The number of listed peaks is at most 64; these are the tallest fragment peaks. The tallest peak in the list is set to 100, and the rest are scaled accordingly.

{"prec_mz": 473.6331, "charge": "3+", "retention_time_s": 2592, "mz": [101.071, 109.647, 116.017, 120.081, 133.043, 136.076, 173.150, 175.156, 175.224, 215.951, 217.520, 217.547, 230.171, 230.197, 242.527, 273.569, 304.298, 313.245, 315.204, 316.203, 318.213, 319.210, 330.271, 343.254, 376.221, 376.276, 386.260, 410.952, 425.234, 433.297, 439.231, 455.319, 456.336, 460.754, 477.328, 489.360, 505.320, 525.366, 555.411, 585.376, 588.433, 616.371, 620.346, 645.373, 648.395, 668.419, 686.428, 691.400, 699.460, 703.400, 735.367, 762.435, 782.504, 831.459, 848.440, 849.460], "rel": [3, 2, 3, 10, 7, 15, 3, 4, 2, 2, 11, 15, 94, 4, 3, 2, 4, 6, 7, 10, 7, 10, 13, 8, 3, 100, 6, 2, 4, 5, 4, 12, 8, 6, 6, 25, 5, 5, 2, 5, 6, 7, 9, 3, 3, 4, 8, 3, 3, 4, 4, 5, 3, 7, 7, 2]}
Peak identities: 376.276 = y1 | 489.360 = y2 | 588.433 = y3 | 343.254 = b1 | 456.336 = b2 | 616.371 = b3 | 703.400 = b4 | 831.459 = b5 | 699.460 = y4-NH3 | 101.071 = immonium Q | 133.043 = immonium C(cam) | 230.171 = whole tag
Top candidate: [+229.1629]-LLC[+57.0215]SQVLK[+229.1629]
Probability correct: 0.99
Mods: a TMT 6/10/11-plex tag on the N-terminus, carbamidomethylation on C3 and a TMT 6/10/11-plex tag on K8
Chemical formula: C58[13C]8H117N13[15N]2O16S
Matched intensity: 52%
Bonds covered: 7 of 7
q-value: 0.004
Neutral mass: 1417.877 Da
Order taken from the database: none

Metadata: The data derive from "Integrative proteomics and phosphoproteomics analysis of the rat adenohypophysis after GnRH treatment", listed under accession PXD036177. Sample source (organism): Rattus norvegicus. Sample details: material: adenohypophysis; multiplexed conditions: negative control and GnRH (gonadorelin) treated. Proteins were subjected to digestion with trypsin. The instrument in this experiment was Q Exactive HF; ions were fragmented by HCD.